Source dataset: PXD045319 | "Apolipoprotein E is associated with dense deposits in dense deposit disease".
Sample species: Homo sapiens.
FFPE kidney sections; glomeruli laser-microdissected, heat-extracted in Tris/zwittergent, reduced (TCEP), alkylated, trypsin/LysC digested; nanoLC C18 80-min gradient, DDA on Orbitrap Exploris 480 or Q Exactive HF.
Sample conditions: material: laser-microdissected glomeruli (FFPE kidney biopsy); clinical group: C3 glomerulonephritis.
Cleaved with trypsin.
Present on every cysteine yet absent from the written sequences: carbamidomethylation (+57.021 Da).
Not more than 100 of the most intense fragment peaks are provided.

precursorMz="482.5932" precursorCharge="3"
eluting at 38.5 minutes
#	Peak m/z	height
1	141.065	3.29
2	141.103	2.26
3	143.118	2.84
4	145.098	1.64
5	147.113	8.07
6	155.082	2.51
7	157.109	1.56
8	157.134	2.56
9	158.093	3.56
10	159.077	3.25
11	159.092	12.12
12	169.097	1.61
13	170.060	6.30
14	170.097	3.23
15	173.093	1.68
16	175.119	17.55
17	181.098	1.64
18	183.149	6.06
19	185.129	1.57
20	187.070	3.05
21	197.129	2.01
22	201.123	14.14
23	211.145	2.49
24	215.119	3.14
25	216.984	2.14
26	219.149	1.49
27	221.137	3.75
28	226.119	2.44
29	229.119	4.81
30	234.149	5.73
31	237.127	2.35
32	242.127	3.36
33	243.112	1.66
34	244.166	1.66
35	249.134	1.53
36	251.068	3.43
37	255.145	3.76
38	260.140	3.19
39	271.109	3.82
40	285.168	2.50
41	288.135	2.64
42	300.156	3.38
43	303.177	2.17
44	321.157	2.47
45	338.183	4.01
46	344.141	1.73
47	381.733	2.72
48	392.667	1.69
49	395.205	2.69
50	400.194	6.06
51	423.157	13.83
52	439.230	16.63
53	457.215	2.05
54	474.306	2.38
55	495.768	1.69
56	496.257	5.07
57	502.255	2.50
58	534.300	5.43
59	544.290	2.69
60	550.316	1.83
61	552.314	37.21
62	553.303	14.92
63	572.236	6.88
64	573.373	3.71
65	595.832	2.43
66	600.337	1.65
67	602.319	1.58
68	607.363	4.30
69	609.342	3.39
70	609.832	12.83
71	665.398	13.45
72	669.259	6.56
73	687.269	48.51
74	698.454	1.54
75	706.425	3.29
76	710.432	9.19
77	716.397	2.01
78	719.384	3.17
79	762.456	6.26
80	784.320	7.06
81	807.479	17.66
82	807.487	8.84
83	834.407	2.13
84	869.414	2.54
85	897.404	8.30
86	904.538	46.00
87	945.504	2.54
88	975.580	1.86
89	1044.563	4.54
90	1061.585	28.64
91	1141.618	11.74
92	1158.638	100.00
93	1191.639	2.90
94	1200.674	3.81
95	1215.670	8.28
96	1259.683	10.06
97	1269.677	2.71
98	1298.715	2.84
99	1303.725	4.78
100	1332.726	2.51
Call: WTPPRAQITGYR
Posterior probability: 0.99
Other possibilities: none
Elemental formula: C66H100N20O17
Precursor mass error: +0.2 ppm
Share of listed intensity explained: 31%
Bonds covered: 8 of 11
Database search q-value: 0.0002
Source protein: Fibronectin (FN1, P02751)
Protein positions: 1017-1028
Protein's organism: Homo sapiens
Observed mass: 1444.758 Da
Order taken from the database: P4-Q7
Ions assigned: 1158.638 [y10] | 1061.585 [y9] | 175.119 [y1] | 159.092 [imm. W] | 1141.618 [y10-NH3] | 1259.683 [y11] | 496.257 [y4] | 1044.563 [y9-NH3] | 338.183 [y2] | 158.093 [y1-NH3] | 609.342 [y5] | 260.140 [a2] | 719.384 [y6-H2O] | 395.205 [y3] | 288.135 [b2] | 321.157 [y2-NH3] | 157.109 [y1-H2O]